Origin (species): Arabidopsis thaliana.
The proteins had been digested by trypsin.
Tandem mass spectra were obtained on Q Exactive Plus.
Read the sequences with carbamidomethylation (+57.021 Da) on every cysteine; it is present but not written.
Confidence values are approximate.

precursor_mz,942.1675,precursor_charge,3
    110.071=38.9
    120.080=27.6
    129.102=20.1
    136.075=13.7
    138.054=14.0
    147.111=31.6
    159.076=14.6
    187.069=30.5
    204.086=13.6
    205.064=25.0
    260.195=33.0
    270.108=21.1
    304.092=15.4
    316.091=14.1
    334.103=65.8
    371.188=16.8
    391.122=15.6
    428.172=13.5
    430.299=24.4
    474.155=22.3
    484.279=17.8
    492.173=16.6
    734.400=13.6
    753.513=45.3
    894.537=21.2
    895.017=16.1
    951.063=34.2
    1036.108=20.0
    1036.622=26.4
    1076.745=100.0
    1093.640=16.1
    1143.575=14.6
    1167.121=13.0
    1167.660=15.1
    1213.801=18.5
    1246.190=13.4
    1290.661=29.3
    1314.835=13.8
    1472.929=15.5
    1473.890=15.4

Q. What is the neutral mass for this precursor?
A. 2823.481 Da [(m/z − 1.00728) × 3].

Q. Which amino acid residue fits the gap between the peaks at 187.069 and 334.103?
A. With a residue mass of 147.035, methionine (M) with oxidation matches the gap of 147.034.

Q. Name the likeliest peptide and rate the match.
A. DAM[Oxidation]GTM[Oxidation]DGIIDTVSATHPLLPLLGLLK
Chance of being right: 99%
Close rivals: none in contention

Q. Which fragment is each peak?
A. 1076.745 = y10 | 334.103 = b3 | 753.513 = y7 | 110.071 = immonium H | 951.063 = y18²⁺ | 260.195 = y2 | 147.111 = y1 | 187.069 = b2 | 205.064 = internal M[Oxidation]G | 430.299 = y4 | 474.155 = b5-H2O | 894.537 = y17²⁺ | 270.108 = b3-CH4SO | 129.102 = y1-H2O | 1036.108 = y20²⁺ | 1213.801 = y11 | 492.173 = b5 | 1093.640 = y21²⁺ | 391.122 = b4 | 1472.929 = y14 | 159.076 = a2 | 316.091 = b3-H2O | 1314.835 = y12 | 428.172 = b5-CH4SO | 1246.190 = y24²⁺

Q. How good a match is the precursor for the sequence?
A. Expected m/z 942.1660; deviation +1.6 ppm.

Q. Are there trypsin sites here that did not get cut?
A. None.

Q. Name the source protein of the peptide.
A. Cinnamyl alcohol dehydrogenase 7 (CAD7, Q02971), residues 239 to 265 (shared; other genes: 2).